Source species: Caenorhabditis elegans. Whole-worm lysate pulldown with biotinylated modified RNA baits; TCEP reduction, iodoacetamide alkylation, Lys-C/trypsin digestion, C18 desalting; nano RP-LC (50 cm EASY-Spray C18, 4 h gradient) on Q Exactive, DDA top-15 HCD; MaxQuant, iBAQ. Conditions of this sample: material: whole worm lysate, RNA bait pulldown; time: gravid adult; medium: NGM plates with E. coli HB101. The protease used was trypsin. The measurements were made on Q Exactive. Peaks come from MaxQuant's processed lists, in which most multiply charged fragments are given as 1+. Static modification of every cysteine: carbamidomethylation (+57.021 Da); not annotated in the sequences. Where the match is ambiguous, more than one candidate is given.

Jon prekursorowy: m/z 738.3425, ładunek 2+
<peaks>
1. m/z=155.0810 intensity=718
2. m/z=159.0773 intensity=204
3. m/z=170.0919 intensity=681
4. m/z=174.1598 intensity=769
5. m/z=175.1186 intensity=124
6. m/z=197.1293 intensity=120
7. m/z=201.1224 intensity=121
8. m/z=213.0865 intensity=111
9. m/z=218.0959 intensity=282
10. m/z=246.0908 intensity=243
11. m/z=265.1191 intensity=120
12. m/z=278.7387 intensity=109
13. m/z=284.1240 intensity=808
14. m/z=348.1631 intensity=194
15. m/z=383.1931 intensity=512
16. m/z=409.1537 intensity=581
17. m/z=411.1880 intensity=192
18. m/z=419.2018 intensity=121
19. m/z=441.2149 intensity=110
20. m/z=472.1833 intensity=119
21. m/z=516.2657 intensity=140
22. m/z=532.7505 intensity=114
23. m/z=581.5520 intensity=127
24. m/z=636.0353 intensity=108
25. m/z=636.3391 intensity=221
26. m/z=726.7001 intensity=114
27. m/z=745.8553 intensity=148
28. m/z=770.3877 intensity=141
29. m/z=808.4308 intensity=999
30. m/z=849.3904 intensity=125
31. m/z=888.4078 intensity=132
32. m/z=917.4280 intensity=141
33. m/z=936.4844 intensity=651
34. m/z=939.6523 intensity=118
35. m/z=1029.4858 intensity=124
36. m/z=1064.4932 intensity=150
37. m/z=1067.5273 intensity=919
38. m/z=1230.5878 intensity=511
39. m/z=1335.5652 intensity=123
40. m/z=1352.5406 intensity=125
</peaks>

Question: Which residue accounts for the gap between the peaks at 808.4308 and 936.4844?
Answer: Measured gap 128.0536 versus residue mass 128.0586: a match to glutamine (Q).

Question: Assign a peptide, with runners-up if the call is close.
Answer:
  NMYMQATAFGVSR - secure, 99%

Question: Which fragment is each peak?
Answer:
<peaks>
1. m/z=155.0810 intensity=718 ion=n/a
2. m/z=159.0773 intensity=204 ion=n/a
3. m/z=170.0919 intensity=681 ion=n/a
4. m/z=174.1598 intensity=769 ion=n/a
5. m/z=175.1186 intensity=124 ion=y1
6. m/z=197.1293 intensity=120 ion=n/a
7. m/z=201.1224 intensity=121 ion=n/a
8. m/z=213.0865 intensity=111 ion=n/a
9. m/z=218.0959 intensity=282 ion=a2
10. m/z=246.0908 intensity=243 ion=b2
11. m/z=265.1191 intensity=120 ion=n/a
12. m/z=278.7387 intensity=109 ion=n/a
13. m/z=284.1240 intensity=808 ion=n/a
14. m/z=348.1631 intensity=194 ion=n/a
15. m/z=383.1931 intensity=512 ion=n/a
16. m/z=409.1537 intensity=581 ion=b3
17. m/z=411.1880 intensity=192 ion=n/a
18. m/z=419.2018 intensity=121 ion=n/a
19. m/z=441.2149 intensity=110 ion=n/a
20. m/z=472.1833 intensity=119 ion=n/a
21. m/z=516.2657 intensity=140 ion=n/a
22. m/z=532.7505 intensity=114 ion=n/a
23. m/z=581.5520 intensity=127 ion=n/a
24. m/z=636.0353 intensity=108 ion=n/a
25. m/z=636.3391 intensity=221 ion=y6
26. m/z=726.7001 intensity=114 ion=n/a
27. m/z=745.8553 intensity=148 ion=n/a
28. m/z=770.3877 intensity=141 ion=n/a
29. m/z=808.4308 intensity=999 ion=y8
30. m/z=849.3904 intensity=125 ion=n/a
31. m/z=888.4078 intensity=132 ion=n/a
32. m/z=917.4280 intensity=141 ion=n/a
33. m/z=936.4844 intensity=651 ion=y9
34. m/z=939.6523 intensity=118 ion=n/a
35. m/z=1029.4858 intensity=124 ion=n/a
36. m/z=1064.4932 intensity=150 ion=n/a
37. m/z=1067.5273 intensity=919 ion=y10
38. m/z=1230.5878 intensity=511 ion=y11
39. m/z=1335.5652 intensity=123 ion=n/a
40. m/z=1352.5406 intensity=125 ion=n/a
</peaks>

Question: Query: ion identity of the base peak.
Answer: m/z 808.4308 is due to y8, that is, the last 8 residues (ATAFGVSR), charge 1+.

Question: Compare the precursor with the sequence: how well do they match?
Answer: theoretical_mz=738.3421; error=+0.5 ppm.